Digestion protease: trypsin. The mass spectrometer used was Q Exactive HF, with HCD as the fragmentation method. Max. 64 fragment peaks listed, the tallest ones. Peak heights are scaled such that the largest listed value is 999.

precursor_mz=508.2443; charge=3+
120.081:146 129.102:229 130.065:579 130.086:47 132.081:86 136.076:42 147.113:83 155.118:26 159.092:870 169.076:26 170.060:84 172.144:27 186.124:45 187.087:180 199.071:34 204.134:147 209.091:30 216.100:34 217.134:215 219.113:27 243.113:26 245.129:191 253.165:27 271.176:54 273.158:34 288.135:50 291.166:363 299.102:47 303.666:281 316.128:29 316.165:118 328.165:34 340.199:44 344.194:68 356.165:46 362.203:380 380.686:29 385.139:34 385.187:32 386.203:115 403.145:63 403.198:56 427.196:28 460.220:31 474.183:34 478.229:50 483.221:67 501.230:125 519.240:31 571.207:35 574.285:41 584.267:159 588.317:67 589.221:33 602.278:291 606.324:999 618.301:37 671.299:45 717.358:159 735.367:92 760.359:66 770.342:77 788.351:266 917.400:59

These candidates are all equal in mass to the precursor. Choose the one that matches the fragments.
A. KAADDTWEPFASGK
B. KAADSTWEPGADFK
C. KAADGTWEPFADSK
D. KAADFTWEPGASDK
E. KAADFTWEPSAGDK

A fits best.

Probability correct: 0.99
Matched peaks:
mz,ion
147.113,y1
204.134,y2
291.166,y3
362.203,y4
606.324,y6
303.666,y6++
735.367,y7
271.176,b3
386.203,b4
501.230,b5
602.278,b6
788.351,b7
917.400,b8
129.102,y1-H2O
130.086,y1-NH3
186.124,y2-H2O
273.158,y3-H2O
344.194,y4-H2O
588.317,y6-H2O
717.358,y7-H2O
253.165,b3-H2O
483.221,b5-H2O
584.267,b6-H2O
770.342,b7-H2O
172.144,a2
574.285,a6
760.359,a7
217.134,internal PF-CO
219.113,internal FA
245.129,internal PF
288.135,internal TW
316.128,internal WE
316.165,internal PFA
403.145,internal ADDT
403.198,internal PFAS
460.220,internal PFASG
120.081,F immonium
159.092,W immonium